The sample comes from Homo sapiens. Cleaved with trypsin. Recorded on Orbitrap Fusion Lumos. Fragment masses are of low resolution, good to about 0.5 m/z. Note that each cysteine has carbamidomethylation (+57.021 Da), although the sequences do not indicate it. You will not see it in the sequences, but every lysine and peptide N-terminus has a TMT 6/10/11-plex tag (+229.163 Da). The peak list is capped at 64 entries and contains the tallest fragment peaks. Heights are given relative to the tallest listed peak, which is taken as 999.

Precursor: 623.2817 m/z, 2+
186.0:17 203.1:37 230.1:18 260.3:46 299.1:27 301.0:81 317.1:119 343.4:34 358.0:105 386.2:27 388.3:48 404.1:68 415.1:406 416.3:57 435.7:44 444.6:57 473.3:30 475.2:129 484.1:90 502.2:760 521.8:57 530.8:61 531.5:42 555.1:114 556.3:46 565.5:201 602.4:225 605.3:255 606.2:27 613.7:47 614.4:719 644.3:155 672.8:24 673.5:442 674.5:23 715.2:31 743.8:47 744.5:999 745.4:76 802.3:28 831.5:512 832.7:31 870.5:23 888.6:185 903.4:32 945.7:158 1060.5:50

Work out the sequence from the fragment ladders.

With m/z 623.2817 and charge 2+, the precursor has a neutral mass of 1244.549 Da.

y series | from C-terminus | start H2O + H+ (19.018):
y ion 186.0: +167.0 = residues left unassigned
y ion 301.0: +115.0 = D
y ion 358.0: +57.0 = G
y ion 415.1: +57.1 = G
y ion 502.2: +87.1 = S
y ion 644.3: +142.1 = tentatively A + A
y ion 715.2: +70.9 = A
y ion 802.3: +87.1 = S
y ion 903.4: +101.1 = T
Between the last y ion and the whole peptide (MH+): 342.2 = L/I with the terminal +229.16

Here is the b series, read from the N-terminus and starting from a proton (1.007):
b1 343.4: +342.4 = L/I with the terminal +229.16
b3 531.5: +188.1 = possibly G + M, or S + T
b4 602.4: +70.9 = A
b5 673.5: +71.1 = A
b6 744.5: +71.0 = A
b7 831.5: +87.0 = S
b8 888.6: +57.1 = G
b9 945.7: +57.1 = G
b10 1060.5: +114.8 = D
From the final b ion to the whole peptide (MH+ minus water): 167.0 = residues left unassigned

Partial sequence: LTSAAASGGD<gap 167.0>. Read L as L or I.

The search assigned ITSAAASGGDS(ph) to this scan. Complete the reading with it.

S(ph) accounts for the 167.0 gap (calc. 166.998).
The whole peptide comes to 1244.549 Da, against 1244.549 measured.

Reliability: 99%
Peaks accounted for: 744.5 = b6 | 502.2 = y5 | 614.4 = prec-H2O(2+) | 831.5 = b7 | 673.5 = b5 | 415.1 = y4 | 602.4 = b4 | 888.6 = b8 | 945.7 = b9 | 644.3 = y7 | 475.2 = y6-H3PO4 | 317.1 = y4-H3PO4 | 555.1 = y6-H2O | 358.0 = y3 | 484.1 = y5-H2O | 301.0 = y2 | 745.4 = b6 iso1 | 404.1 = y5-H3PO4 | 1060.5 = b10 | 260.3 = y3-H3PO4 | 556.3 = y6-H2O iso1 | 531.5 = b3 | 203.1 = y2-H3PO4 | 343.4 = b1 | 903.4 = y10 | 715.2 = y8 | 802.3 = y9 | 674.5 = b5 iso1 | 870.5 = b8-H2O | 186.0 = y1